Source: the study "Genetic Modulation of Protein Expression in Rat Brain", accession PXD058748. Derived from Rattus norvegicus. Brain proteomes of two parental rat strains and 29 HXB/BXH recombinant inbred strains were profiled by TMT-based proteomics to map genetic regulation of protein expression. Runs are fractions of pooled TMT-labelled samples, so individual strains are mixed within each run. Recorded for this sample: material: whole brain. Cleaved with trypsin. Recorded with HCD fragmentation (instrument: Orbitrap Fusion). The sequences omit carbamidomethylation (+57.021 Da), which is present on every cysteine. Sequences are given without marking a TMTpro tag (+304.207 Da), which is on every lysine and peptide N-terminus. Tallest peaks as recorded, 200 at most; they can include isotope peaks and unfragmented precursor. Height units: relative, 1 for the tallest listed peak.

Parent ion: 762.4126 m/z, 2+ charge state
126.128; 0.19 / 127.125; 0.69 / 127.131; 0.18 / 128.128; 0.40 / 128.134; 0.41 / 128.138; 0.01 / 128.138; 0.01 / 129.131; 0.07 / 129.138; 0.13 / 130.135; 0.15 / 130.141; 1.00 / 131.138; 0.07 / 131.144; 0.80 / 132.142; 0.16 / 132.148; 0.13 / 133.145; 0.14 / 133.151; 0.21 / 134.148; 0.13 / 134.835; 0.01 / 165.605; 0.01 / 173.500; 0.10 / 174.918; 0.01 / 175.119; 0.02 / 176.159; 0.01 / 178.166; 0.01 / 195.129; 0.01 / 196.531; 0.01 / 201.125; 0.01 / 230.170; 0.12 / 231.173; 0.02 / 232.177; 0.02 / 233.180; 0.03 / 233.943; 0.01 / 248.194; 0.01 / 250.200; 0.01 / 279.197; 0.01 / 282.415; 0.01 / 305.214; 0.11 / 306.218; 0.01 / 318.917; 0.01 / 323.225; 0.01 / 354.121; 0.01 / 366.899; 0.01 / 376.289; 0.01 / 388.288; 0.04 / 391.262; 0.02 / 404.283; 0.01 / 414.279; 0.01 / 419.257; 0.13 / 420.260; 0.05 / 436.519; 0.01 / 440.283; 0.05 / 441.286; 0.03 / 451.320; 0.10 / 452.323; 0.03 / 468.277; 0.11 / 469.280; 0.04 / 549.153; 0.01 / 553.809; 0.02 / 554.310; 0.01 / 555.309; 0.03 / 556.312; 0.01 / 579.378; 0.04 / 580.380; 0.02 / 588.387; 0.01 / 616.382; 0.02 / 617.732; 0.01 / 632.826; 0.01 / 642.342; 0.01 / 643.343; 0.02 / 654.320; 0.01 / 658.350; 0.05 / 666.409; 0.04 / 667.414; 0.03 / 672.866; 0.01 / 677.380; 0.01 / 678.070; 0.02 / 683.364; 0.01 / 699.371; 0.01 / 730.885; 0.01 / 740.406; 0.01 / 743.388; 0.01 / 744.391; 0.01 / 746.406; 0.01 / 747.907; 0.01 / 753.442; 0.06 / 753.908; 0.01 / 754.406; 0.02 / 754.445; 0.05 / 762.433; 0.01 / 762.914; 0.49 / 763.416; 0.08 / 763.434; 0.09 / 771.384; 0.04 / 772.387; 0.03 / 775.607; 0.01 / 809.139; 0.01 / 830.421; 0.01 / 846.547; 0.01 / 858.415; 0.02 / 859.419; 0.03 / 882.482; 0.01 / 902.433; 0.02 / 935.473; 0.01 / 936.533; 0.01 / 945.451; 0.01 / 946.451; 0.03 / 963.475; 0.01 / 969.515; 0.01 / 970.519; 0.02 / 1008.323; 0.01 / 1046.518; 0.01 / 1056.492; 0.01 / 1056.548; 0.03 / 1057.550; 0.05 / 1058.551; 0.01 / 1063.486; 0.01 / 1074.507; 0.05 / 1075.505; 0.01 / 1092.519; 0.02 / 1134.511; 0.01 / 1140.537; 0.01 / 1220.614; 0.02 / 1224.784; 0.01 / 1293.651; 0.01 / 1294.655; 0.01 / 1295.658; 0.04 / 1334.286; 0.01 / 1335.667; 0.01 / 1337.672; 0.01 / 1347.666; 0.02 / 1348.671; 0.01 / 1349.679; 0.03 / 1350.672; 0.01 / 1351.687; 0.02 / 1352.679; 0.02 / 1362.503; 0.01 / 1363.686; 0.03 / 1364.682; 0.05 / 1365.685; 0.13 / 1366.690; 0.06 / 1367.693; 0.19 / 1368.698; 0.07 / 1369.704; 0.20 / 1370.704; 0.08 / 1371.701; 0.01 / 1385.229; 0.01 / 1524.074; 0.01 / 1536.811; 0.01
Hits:
- YSSESSQK [0.99]
Mods: only the fixed ones
Molecular formula: C53[13C]14H108N12[15N]4O23
Precursor error: -1.2 ppm
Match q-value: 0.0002
From protein: Protein piccolo (Pclo, Q9JKS6)
Species: Rattus norvegicus
Measured neutral mass: 1522.811 Da
Order not fixed by the main ion series: none
Fragment assignments:
m/z 451.32: y1
m/z 579.38: y2
m/z 666.41: y3
m/z 753.44: y4
m/z 882.48: y5
m/z 969.52: y6
m/z 1056.55: y7
m/z 468.28: b1
m/z 555.31: b2
m/z 642.34: b3
m/z 771.38: b4
m/z 858.42: b5
m/z 945.45: b6
m/z 440.28: a1
m/z 743.39: a4
m/z 830.42: a5
m/z 305.21: whole tag
m/z 126.13: reporter
m/z 127.13: reporter
m/z 127.13: reporter
m/z 128.13: reporter
m/z 128.13: reporter
m/z 128.14: reporter
m/z 128.14: reporter
m/z 129.13: reporter
m/z 129.14: reporter
m/z 130.14: reporter
m/z 130.14: reporter
m/z 131.14: reporter
m/z 131.14: reporter
m/z 132.14: reporter
m/z 132.15: reporter
m/z 133.15: reporter
m/z 133.15: reporter
m/z 134.15: reporter
m/z 306.22: whole tag isotope
m/z 441.29: a1 isotope
m/z 452.32: y1 isotope
m/z 469.28: b1 isotope
m/z 556.31: b2 isotope
m/z 580.38: y2 isotope
m/z 667.41: y3 isotope
m/z 754.45: y4 isotope
m/z 772.39: b4 isotope